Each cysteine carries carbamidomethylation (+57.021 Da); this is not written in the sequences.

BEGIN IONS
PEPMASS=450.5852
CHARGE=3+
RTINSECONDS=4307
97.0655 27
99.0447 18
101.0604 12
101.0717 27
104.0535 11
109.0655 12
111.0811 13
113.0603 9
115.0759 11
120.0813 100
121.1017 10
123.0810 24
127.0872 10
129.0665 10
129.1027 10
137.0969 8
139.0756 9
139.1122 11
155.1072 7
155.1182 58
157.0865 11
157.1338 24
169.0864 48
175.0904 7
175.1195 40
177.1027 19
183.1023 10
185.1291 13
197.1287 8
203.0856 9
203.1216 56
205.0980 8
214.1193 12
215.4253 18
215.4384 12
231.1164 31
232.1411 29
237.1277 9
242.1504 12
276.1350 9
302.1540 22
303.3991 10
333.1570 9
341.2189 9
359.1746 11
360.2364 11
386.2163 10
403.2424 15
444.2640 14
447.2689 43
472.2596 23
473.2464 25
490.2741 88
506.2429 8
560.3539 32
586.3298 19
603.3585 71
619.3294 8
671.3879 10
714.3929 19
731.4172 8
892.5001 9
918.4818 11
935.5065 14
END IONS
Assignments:
| m/z | ion |
|---|---|
| 101.0717 | imm Q |
| 104.0535 | imm M |
| 120.0813 | imm F |
| 157.1338 | internal AL-28 |
| 175.0904 | internal MA-28 |
| 175.1195 | y1 |
| 177.1027 | internal GF-28 |
| 185.1291 | internal AL |
| 203.0856 | internal MA |
| 203.1216 | a2 |
| 205.0980 | internal GF |
| 231.1164 | b2 |
| 232.1411 | y2 |
| 237.1277 | y4-17^2 |
| 242.1504 | internal QL |
| 276.1350 | internal FQ |
| 302.1540 | b3 |
| 333.1570 | internal GFQ |
| 386.2163 | y3-17 |
| 403.2424 | y3 |
| 444.2640 | a5 |
| 472.2596 | b5 |
| 473.2464 | y4-17 |
| 490.2741 | y4 |
| 586.3298 | y5-17 |
| 603.3585 | y5 |
| 619.3294 | b6 |
| 714.3929 | y6-17 |
| 731.4172 | y6 |
| 918.4818 | y8-17 |
| 935.5065 | y8 |
Top hit: VMALGFQLSK[Carbamyl]GR
Assignment confidence: 90%
Calculated mass: 1348.7285 Da; Mass error: +3.9 ppm; Source protein: Fructose-1,6-bisphosphate aldolase/phosphatase (fbp, A0A2L1C9W3); Position in protein: 292-303; Species: Methanococcus maripaludis; Neutral mass: 1348.734 Da; Order taken from the database: V1-M2

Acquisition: organism=Methanococcus maripaludis. Digestion was done with trypsin. How were the spectra acquired? On Q Exactive, using HCD.